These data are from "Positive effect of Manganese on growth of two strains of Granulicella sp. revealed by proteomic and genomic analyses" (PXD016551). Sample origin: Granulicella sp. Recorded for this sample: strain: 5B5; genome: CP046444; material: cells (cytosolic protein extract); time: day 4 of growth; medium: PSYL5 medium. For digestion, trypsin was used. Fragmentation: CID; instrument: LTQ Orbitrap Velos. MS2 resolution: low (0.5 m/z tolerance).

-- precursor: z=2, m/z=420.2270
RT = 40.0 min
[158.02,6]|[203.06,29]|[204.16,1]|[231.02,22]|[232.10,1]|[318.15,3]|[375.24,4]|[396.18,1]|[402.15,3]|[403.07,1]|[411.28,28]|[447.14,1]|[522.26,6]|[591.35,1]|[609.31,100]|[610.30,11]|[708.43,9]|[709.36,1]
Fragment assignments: 375.24: y(3) +TVR, 522.26: y(4) +F, 609.31: y(5) +S, 708.43: y(6) +V, 231.02: b(2) +MV, 318.15: b(3) +S, 158.02: y(1)-NH3, 591.35: y(5)-H2O, 203.06: a(2), 411.28: parent-H2O++, 610.30: y(5) 13C, 709.36: y(6) 13C
Possible peptides:
- MVSFTVR 99%
Modifications: none | Molecular formula: C37H62N10O10S | Calculated monoisotopic mass: 838.4371 Da | Error: +2.8 ppm | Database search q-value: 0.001 | From protein: Quinol monooxygenase YgiN (HDF16_003062, A0A7W7ZEP2) | Precursor neutral mass: 838.439 Da | Stretches of unproven order: T5-R7